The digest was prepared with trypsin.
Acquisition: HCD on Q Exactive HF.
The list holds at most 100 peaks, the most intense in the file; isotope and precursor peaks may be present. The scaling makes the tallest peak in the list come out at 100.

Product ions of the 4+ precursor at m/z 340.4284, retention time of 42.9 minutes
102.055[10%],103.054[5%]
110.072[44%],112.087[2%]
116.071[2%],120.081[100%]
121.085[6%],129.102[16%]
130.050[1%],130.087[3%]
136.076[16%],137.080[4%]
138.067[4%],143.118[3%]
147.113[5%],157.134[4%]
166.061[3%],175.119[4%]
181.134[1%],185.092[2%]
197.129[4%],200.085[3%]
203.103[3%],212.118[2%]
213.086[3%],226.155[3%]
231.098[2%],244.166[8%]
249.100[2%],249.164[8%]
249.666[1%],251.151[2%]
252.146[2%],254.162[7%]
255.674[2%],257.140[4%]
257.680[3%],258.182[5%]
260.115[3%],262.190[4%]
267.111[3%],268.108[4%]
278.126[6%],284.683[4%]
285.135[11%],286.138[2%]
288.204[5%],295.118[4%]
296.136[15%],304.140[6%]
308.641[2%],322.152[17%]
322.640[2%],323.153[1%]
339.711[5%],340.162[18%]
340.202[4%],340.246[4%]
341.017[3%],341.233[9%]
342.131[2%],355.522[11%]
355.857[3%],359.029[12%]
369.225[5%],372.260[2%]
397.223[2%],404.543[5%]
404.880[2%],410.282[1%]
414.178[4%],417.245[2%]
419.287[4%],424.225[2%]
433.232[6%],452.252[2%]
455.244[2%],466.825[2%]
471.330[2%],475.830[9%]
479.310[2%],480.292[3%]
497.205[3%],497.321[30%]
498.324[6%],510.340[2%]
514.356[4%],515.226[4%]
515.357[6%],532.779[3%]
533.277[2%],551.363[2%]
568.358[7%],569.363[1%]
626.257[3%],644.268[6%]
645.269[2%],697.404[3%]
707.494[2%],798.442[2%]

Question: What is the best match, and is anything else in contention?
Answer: FFHETEAPRPK, firm

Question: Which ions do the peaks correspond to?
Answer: 102.055 is Imm-E; 110.072 is Imm-H; 112.087 is Imm-R-NH3; 120.081 is Imm-F; 121.085 is Imm-F isotope; 129.102 is y1-H2O; 130.087 is y1-NH3; 147.113 is y1; 203.103 is int(ET-CO); 213.086 is int(ET-H2O); 226.155 is y2-H2O; 231.098 is int(ET); 244.166 is y2; 249.100 is int(HE-H2O); 249.164 is y4^2+; 249.666 is y4^2+ isotope; 254.162 is int(PR); 257.140 is int(FH-CO); 267.111 is int(HE); 284.683 is y5^2+; 285.135 is int(FH); 286.138 is int(FH) isotope; 355.522 is y9^3+; 355.857 is y9^3+ isotope; 404.543 is y10^3+; 404.880 is y10^3+ isotope; 414.178 is int(FHE); 455.244 is y8-H2O^2+; 479.310 is y4-H2O; 480.292 is y4-NH3; 497.321 is y4; 498.324 is y4 isotope; 515.226 is int(FHET); 532.779 is y9^2+; 533.277 is y9^2+ isotope; 568.358 is y5; 569.363 is y5 isotope; 697.404 is y6; 798.442 is y7

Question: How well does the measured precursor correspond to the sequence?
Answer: Error +4.9 ppm vs. calculated m/z 340.4267.

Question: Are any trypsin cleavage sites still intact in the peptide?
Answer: None were missed.

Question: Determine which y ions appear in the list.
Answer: y1, y2, y4, y5, y6, y7, y9 and y10.